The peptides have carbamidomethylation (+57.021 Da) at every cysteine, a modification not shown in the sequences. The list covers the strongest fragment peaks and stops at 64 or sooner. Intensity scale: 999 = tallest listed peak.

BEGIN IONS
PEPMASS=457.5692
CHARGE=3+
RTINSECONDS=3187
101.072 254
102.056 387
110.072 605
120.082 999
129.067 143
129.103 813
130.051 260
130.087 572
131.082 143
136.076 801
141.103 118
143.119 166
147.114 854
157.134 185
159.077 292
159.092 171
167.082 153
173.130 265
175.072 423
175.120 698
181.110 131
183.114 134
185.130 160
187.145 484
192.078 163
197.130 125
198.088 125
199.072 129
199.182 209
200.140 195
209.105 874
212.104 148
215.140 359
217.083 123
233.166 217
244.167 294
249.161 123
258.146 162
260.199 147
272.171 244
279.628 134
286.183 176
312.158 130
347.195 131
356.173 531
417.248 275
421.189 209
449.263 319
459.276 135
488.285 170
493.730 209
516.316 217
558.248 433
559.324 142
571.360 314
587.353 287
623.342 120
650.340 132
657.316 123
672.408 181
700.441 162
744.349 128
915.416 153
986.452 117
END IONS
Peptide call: TGLLAGNSVHMDR (99%)
Precursor mass error: +6.2 ppm; Matched intensity: 20%; Bonds covered: 8 of 12; Measured neutral mass: 1369.686 Da
Peak annotations: 110.072 is imm. H | 131.082 is a2 | 159.077 is b2 | 175.120 is y1 | 244.167 is a3 | 279.628 is y4++ | 421.189 is y3 | 493.730 is y9++ | 558.248 is y4 | 657.316 is y5 | 744.349 is y6 | 915.416 is y8 | 986.452 is y9

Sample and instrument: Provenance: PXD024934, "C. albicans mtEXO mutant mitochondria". The material is from Candida albicans. Experimental condition: material: isolated mitochondria; extract: FASP trypsin digest. The enzyme used for digestion was trypsin. Which instrument and fragmentation? LTQ Orbitrap Elite and HCD.